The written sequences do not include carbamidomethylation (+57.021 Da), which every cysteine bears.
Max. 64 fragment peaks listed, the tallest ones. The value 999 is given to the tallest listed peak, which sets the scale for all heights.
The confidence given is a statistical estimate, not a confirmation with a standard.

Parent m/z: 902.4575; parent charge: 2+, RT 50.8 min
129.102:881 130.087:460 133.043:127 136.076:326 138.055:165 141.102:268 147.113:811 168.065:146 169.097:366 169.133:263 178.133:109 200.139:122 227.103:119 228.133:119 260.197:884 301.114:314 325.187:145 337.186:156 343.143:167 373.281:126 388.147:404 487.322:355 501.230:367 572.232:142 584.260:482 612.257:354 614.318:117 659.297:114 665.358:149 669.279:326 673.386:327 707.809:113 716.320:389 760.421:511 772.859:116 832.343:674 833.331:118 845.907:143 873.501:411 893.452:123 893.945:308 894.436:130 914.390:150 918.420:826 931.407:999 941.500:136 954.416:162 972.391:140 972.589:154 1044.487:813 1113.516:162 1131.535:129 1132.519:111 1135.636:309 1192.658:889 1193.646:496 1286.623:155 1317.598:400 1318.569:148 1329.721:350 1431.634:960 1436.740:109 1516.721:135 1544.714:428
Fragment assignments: y1 147.113, y2 260.197, y3 373.281, y4 487.322, y6 673.386, y7 760.421, y8 873.501, y10 1135.636, y11 1192.658, y12 1329.721, y12^2 665.358, y15^2 845.907, b5 612.257, b6 669.279, b7 832.343, b8 931.407, b9 1044.487, b10 1131.535, b12 1317.598, b12^2 659.297, b13 1431.634, b13^2 716.320, b14 1544.714, b14^2 772.859, y1-H2O 129.102, y1-NH3 130.087, b3-H2O 343.143, b8-NH3 914.390, b10-H2O 1113.516, b13-NH3^2 707.809, a5 584.260, a14 1516.721, prec-H2O^2 893.452, prec-NH3^2 893.945, int(NI-CO) 200.139, int(NI) 228.133, int(GEN) 301.114, int(SGEN) 388.147, imm(C(cam)) 133.043, imm(Y) 136.076
Peptide matches:
#1 ISCNHGYVLSGENIIK 99%
Mods: only the fixed ones; Backbone bonds with an ion: 12 of 15; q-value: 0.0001

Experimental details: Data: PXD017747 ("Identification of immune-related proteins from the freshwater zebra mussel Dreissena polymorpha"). The sample originates from Dreissena polymorpha. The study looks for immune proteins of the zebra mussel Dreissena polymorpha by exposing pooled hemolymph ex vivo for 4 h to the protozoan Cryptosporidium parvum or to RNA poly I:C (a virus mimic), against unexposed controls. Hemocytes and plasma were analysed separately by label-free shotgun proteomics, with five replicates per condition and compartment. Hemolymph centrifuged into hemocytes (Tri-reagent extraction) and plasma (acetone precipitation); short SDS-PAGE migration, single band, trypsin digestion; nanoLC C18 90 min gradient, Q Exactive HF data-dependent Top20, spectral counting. The digesting enzyme was trypsin. Instrument | Q Exactive HF.